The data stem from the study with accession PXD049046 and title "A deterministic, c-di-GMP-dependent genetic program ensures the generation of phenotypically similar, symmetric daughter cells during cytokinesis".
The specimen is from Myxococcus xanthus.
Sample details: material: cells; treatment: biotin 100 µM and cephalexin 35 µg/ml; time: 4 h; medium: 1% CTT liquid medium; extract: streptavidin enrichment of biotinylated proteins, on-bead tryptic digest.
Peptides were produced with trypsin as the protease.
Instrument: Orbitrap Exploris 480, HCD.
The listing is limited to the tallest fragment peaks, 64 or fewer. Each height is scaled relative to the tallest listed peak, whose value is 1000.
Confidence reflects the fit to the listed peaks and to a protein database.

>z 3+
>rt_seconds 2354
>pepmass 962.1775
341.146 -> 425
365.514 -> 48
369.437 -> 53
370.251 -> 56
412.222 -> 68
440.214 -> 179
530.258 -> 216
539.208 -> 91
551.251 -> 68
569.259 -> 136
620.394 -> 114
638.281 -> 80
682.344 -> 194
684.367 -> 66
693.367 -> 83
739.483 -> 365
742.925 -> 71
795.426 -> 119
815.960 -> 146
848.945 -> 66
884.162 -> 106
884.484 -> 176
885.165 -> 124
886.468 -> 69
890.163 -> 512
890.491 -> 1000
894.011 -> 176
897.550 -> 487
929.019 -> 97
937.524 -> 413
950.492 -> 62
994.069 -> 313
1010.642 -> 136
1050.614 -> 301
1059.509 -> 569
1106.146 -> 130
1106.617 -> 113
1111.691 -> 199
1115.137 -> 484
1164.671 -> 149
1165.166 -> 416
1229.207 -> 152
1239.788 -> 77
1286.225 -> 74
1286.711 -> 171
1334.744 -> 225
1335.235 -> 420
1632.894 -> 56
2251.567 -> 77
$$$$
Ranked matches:
- SEPDQVEILSGVFEDKTLGTPIAAIVR (weak)
- SEPDQVELLSGVFEDKTLGTPIAAIVR (weak)
Annotation (best match):
739.483	y7
370.251	y7++
897.550	y9
1010.642	y10
1111.691	y11
1239.788	y12
620.394	y12++
815.960	y15++
894.011	y17++
937.524	y18++
994.069	y19++
1050.614	y20++
1115.137	y21++
1164.671	y22++
1286.225	y24++
1334.744	y25++
890.163	y25+++
929.019	y18-NH3++
1106.146	y21-H2O++
1106.617	y21-NH3++
539.208	b5-H2O
638.281	b6-H2O
341.146	int. PDQ
440.214	int. PDQV
569.259	int. PDQVE
682.344	int. PDQVEI
890.491	y25+++ isotope
1335.235	y25++ isotope